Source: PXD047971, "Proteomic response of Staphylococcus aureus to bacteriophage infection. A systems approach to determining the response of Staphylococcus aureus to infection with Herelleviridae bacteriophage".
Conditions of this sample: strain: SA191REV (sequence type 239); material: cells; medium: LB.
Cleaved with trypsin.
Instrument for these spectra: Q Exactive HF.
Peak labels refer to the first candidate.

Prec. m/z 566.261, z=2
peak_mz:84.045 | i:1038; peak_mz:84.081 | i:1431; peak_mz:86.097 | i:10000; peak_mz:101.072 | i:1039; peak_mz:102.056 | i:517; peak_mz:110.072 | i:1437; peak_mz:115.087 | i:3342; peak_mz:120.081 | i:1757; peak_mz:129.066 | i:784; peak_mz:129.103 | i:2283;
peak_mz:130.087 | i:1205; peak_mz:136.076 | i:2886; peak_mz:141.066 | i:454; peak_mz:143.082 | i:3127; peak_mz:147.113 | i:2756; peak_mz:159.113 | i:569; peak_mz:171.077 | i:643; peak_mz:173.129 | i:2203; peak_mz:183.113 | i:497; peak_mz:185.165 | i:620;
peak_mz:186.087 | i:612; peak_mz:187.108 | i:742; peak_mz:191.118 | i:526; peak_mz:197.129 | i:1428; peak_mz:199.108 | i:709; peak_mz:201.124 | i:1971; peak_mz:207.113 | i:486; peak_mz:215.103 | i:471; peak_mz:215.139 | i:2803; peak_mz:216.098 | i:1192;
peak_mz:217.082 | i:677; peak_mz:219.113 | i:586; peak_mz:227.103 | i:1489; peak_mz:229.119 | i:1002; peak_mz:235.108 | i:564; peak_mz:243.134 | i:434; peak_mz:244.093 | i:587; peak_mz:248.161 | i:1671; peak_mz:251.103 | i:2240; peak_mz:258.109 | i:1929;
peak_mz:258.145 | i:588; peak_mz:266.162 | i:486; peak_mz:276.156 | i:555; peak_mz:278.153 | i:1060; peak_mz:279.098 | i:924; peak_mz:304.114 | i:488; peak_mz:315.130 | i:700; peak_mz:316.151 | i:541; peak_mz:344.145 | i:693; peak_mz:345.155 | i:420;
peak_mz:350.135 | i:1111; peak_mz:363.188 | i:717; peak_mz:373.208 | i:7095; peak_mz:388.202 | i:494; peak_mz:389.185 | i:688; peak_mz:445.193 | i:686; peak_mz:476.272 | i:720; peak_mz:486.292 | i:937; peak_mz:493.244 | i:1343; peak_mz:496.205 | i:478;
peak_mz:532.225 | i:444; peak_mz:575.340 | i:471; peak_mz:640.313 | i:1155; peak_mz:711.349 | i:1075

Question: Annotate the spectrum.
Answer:
147.11	y1
278.15	y2
493.24	y4
640.31	y5
711.35	y6
143.08	b2
258.11	b3
129.10	y1-H2O
130.09	y1-NH3
388.20	y3-H2O
389.19	y3-NH3
115.09	a2
350.14	internal ADY
84.05	immonium Q-NH3
84.08	immonium K-NH3
101.07	immonium Q
120.08	immonium F
136.08	immonium Y

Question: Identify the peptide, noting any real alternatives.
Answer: AADYAFSQMK (prob. 0.99)

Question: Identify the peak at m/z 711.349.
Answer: m/z 711.349 is identified as y6, representing the last 6 residues (AFSQMK), charge 1+.

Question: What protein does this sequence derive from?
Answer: Glutamate-1-semialdehyde 2,1-aminomutase 2 (hemL2, Q99T15), residues 420 to 429.

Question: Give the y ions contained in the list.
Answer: y1, y2, y4, y5 and y6.

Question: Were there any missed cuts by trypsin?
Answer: Zero missed sites.